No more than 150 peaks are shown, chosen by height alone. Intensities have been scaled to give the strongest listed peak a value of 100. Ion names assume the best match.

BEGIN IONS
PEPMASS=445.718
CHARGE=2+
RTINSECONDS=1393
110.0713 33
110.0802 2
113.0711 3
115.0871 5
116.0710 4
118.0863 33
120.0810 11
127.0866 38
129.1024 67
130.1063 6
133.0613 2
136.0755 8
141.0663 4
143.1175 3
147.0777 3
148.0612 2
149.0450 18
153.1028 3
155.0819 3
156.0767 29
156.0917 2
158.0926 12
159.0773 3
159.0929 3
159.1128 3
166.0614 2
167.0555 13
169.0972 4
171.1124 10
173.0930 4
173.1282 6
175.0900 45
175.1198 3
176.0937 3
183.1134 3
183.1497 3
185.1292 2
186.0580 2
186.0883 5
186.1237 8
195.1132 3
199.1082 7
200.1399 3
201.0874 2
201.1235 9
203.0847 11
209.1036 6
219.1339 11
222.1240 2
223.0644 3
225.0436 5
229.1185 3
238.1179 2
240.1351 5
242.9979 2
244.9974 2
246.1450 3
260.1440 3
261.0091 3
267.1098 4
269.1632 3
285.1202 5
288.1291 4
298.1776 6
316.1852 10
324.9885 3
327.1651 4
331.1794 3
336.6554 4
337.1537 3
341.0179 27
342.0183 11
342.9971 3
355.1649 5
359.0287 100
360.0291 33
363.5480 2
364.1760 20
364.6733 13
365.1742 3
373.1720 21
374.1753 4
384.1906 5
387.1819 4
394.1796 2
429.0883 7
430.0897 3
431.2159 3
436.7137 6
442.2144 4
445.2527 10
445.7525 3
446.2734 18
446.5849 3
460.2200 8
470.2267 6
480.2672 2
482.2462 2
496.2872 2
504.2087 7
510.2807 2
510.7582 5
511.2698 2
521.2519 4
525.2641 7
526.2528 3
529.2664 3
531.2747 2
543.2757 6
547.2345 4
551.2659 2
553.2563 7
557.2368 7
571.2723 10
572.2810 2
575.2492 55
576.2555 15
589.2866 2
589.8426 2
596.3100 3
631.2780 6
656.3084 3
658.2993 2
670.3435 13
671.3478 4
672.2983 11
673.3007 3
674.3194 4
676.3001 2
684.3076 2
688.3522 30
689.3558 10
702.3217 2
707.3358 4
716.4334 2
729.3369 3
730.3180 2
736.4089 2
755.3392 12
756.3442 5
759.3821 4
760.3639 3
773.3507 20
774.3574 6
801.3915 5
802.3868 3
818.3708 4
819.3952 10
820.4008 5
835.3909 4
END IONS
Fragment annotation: y1 +V at 118.0863, y2 +T at 219.1339, y3 +P at 316.1852, y4 +D at 431.2159, y6 +KE at 688.3522, y7 +M at 819.3952, b2 +AM at 203.0847, b3 +K at 331.1794, b4 +E at 460.2200, b5 +D at 575.2492, b5++ at 288.1291, b6 +P at 672.2983, b6++ at 336.6554, b7 +T at 773.3507, b7++ at 387.1819, y2-H2O at 201.1235, y3-H2O at 298.1776, y6-H2O at 670.3435, y7-H2O at 801.3915, b4-H2O at 442.2144, b5-H2O at 557.2368, b7-H2O at 755.3392, a2 at 175.0900, p-H2O++ at 436.7137, internal-KED at 373.1720, internal-KEDP at 470.2267, internal-MKED at 504.2087, a2 iso1 at 176.0937, b6++ iso1 at 337.1537, internal-KED iso1 at 374.1753, b5 iso1 at 576.2555, y6-H2O iso1 at 671.3478, b6 iso1 at 673.3007, y6 iso1 at 689.3558, b7-H2O iso1 at 756.3442, b7 iso1 at 774.3574, y7 iso1 at 820.4008
Candidates:
- AMKEDPTV (confidence 0.99)
Formula: C37H63N9O14S
Calculated mass: 889.4215 Da
Share of listed intensity explained: 34%
Bond coverage: 7 of 7
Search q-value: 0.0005

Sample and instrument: Organisms in this study: Escherichia coli and Homo sapiens. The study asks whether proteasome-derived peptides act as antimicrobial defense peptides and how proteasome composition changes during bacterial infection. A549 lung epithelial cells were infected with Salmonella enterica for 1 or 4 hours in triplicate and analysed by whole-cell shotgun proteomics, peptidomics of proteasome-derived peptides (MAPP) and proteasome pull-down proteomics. Recorded for this sample: strain: A549; material: cells. No enzymatic digestion preceded the measurement of these peptides. Mass spectrometer Orbitrap Exploris 480, fragmentation HCD.